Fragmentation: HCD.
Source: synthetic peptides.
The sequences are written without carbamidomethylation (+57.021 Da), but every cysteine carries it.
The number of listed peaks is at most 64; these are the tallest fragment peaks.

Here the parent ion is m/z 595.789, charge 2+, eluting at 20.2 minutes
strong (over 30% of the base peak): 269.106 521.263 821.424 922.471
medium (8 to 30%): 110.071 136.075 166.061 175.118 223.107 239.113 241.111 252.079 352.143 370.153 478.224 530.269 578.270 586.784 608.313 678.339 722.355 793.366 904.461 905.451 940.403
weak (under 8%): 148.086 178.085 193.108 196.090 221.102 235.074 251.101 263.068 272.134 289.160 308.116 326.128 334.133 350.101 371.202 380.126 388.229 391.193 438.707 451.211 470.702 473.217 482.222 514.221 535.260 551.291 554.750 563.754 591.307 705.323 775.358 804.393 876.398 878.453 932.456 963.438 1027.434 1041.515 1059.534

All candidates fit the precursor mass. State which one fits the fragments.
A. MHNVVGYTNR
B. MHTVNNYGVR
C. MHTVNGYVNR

Chosen: C (MHTVNGYVNR).

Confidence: high
Labelled peaks: y1+ (175.118); y2+ (289.160); y3+ (388.229); y4+ (551.291); y5+ (608.313); y6+ (722.355); y7+ (821.424); y8+ (922.471); y9+ (1059.534); y9++ (530.269); b2+ (269.106); b3+ (370.153); y2-NH3+ (272.134); y3-NH3+ (371.202); y6-NH3+ (705.323); y7-NH3+ (804.393); y8-H2O+ (904.461); y8-NH3+ (905.451); y9-H2O+ (1041.515); y9-H2O++ (521.263); b3-H2O+ (352.143); b4-H2O+ (451.211); a2+ (241.111); precursor-H2O++ (586.784); internal HT-H2O (221.102); internal HT (239.113); immonium H (110.071); immonium Y (136.075)